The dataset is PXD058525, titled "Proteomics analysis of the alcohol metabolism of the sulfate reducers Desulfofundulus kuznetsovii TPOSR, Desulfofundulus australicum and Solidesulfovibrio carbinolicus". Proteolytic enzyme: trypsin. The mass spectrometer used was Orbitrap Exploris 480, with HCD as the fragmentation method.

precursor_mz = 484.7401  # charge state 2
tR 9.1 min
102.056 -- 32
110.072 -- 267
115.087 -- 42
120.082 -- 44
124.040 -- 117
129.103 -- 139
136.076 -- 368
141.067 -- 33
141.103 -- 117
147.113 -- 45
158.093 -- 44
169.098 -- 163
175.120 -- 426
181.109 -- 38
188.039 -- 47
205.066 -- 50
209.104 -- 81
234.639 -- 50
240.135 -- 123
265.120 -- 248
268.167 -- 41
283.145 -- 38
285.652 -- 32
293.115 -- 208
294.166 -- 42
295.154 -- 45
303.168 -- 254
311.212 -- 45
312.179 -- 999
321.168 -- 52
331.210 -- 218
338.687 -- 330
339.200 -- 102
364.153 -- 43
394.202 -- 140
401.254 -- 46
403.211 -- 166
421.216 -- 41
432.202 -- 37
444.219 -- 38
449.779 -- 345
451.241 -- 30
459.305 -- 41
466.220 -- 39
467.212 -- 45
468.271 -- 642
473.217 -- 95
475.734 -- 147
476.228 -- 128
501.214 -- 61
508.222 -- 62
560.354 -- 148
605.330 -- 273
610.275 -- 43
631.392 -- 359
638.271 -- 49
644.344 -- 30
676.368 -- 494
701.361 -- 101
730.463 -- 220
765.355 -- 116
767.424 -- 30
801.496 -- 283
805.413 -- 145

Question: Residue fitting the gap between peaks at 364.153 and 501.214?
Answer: The residue matching the gap of 137.061 is histidine (H), residue mass 137.059.

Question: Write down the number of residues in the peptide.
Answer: Residue count: 8.

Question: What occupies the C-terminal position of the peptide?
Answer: Residue: arginine (R).

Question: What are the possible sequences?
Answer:
#1 YEAHHGVR (near certain, 99%)

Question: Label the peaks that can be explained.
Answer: 468.271 y4 | 676.368 y6 | 175.120 y1 | 136.076 Imm-Y | 338.687 y6^2 | 605.330 y5 | 110.072 Imm-H | 303.168 y5^2 | 265.120 a2 | 331.210 y3 | 293.115 b2 | 403.211 y7^2 | 475.734 parent-H2O^2 | 805.413 y7 | 394.202 y7-H2O^2 | 476.228 parent-NH3^2 | 473.217 a4 | 209.104 internal-AH | 501.214 b4 | 234.639 y4^2 | 638.271 b5 | 158.093 y1-NH3 | 364.153 b3 | 610.275 a5 | 181.109 internal-AH-CO | 102.056 Imm-E | 451.241 y4-NH3

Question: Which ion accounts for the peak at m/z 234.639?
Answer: Assignment for m/z 234.639: y4^2, i.e. the last 4 residues (HGVR), charge 2+.

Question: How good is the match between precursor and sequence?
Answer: Using the theoretical m/z of 484.7385, one obtains an error of +3.3 ppm.

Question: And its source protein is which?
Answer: ATP-dependent Clp protease ATP-binding subunit ClpA (clpA, A0A4P6HKV8, Solidesulfovibrio carbinolicus), residues 361 to 368.

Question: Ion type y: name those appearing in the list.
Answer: y1, y3, y4, y5, y6 and y7.